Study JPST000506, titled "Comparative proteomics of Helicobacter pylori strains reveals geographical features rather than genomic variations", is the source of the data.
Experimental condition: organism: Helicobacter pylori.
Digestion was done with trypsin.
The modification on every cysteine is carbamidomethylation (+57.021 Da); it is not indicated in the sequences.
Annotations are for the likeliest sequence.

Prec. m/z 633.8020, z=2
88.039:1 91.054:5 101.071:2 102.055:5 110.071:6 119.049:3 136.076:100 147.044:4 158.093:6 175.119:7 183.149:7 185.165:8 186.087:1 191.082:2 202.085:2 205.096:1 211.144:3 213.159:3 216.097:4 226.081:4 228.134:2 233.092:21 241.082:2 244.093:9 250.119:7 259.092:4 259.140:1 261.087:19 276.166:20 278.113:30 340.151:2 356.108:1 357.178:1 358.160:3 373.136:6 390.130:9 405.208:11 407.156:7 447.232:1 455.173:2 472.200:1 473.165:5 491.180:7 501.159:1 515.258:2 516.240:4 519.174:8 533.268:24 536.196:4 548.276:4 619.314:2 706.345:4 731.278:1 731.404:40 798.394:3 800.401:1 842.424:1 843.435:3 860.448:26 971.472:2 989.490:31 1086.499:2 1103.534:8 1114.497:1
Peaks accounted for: 175.12 y1 +R; 276.17 y2 +T; 405.21 y3 +E; 533.27 y4 +Q; 731.40 y6 +VV; 860.45 y7 +E; 989.49 y8 +E; 1103.53 y9 +N; 278.11 b2 +YN; 407.16 b3 +E; 536.20 b4 +E; 158.09 y1-NH3; 259.14 y2-NH3; 515.26 y4-H2O; 516.24 y4-NH3; 971.47 y8-H2O; 1086.50 y9-NH3; 261.09 b2-NH3; 390.13 b3-NH3; 519.17 b4-NH3; 250.12 a2; 216.10 internal NE-CO; 226.08 internal NE-H2O; 228.13 internal VQ; 241.08 internal EE-H2O; 244.09 internal NE; 259.09 internal EE; 340.15 internal EEV-H2O; 357.18 internal VQE; 358.16 internal EEV; 373.14 internal NEE; 472.20 internal NEEV; 101.07 immonium Q; 102.06 immonium E; 136.08 immonium Y
Putative peptide: YNEEVVQETR (99%)
Calculated mass: 1265.5888 Da
Intensity explained: 80%
Neutral mass: 1265.589 Da
Probable second peptide in the scan: VLGQLHGGPSSCSATGTNR/3 at m/z 633.64, with 213.16 b2; 447.23 y4; 548.28 y5; 619.31 y6; 706.35 y7